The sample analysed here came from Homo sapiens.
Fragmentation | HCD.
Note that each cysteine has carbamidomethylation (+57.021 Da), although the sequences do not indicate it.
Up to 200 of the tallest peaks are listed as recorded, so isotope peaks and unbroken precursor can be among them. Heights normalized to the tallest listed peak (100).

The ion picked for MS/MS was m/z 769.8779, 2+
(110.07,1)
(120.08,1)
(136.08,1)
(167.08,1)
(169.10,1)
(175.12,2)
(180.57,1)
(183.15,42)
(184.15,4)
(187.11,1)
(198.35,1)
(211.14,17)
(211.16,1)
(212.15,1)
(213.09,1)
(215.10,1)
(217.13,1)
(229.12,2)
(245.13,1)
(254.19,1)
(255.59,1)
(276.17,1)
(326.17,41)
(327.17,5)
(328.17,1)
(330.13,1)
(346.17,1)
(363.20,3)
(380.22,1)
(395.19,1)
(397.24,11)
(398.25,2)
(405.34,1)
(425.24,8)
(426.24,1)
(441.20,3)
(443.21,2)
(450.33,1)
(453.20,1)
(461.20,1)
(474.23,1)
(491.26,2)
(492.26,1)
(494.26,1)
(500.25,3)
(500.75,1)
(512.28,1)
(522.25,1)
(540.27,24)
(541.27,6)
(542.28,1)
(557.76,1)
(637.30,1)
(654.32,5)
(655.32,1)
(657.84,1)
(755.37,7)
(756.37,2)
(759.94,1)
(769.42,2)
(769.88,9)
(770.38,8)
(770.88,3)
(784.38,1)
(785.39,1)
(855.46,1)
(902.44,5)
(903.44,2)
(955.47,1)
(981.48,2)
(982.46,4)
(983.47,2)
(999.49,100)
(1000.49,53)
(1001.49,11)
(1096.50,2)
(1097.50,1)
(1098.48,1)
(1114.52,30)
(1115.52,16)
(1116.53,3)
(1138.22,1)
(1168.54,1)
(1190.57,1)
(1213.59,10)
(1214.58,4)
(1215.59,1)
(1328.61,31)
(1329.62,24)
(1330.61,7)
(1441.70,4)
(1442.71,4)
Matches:
- PIDVDPFTYQSTR (very strong, 99%)
PTMs: none
Formula: C69H103N17O23
Calculated monoisotopic mass: 1537.7413 Da
Bonds covered: 12 of 12
Explained peaks:
y8	999.49
y8 13C	1000.49
a2	183.15
b3	326.17
y11	1328.61
y9	1114.52
b5	540.27
y11 13C	1329.62
b2	211.14
y9 13C	1115.52
y8 13C2	1001.49
a4	397.24
y10	1213.59
precursor²⁺	769.88
b4	425.24
precursor²⁺ 13C	770.38
y11 13C2	1330.61
y6	755.37
b5 13C	541.27
b3 13C	327.17
y5	654.32
y7	902.44
y10 13C	1214.58
y12	1441.70
a2 13C	184.15
y12 13C	1442.71
y8-NH3	982.46
y9 13C2	1116.53
y3	363.20
y8²⁺	500.25
precursor²⁺ 13C2	770.88
y7 13C	903.44
y4	491.26
y7-NH3²⁺	443.21
y6 13C	756.37
y8-NH3 13C	983.47
a4 13C	398.25
internal-ID	229.12
y8-H2O	981.48
y9-H2O	1096.50
y1	175.12
internal-DVD	330.13
b2 13C	212.15
y5 13C	655.32
y2	276.17
internal-DV-CO	187.11
b7	784.38
y9-H2O 13C	1097.50
y3-NH3	346.17
b4 13C	426.24
b5 13C2	542.28
b7 13C	785.39
imm Y	136.08
y9²⁺	557.76
y10 13C2	1215.59
y4-NH3	474.23
imm F	120.08
y5-NH3	637.30
y4 13C	492.26
b5-H2O	522.25
internal-DV	215.10
a5	512.28
internal-DP	213.09